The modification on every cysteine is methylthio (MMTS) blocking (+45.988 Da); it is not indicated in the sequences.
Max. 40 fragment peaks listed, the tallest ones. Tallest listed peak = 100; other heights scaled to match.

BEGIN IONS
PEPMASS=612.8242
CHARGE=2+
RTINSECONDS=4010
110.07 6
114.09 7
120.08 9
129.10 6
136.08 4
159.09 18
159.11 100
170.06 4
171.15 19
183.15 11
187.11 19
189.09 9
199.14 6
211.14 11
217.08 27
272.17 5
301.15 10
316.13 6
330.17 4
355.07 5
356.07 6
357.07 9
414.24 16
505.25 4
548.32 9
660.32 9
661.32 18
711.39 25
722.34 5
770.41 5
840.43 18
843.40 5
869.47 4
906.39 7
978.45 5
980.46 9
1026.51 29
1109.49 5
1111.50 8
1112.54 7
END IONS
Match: VVWEYYLPR
Estimated probability: 0.99
Alternative assignments: none found
Mods: none | Precursor error: -0.0 ppm | Explained intensity: 28% | Cleavages seen: 5 of 8 | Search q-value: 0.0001 | Residues whose order the peaks leave open: Y6-L7, P8-R9
Peak identities: 1026.51 (y7) | 711.39 (y5) | 171.15 (a2) | 159.09 (imm. W) | 840.43 (y6) | 548.32 (y4) | 199.14 (b2) | 272.17 (y2) | 505.25 (y7-NH3²⁺) | 136.08 (imm. Y)

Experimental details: In terms of species, the sample is from Saccharomyces cerevisiae. Conditions of this sample: material: mitochondria; method: Orbitrap Exploris 480, DDA positive mode. Cleavage enzyme: trypsin.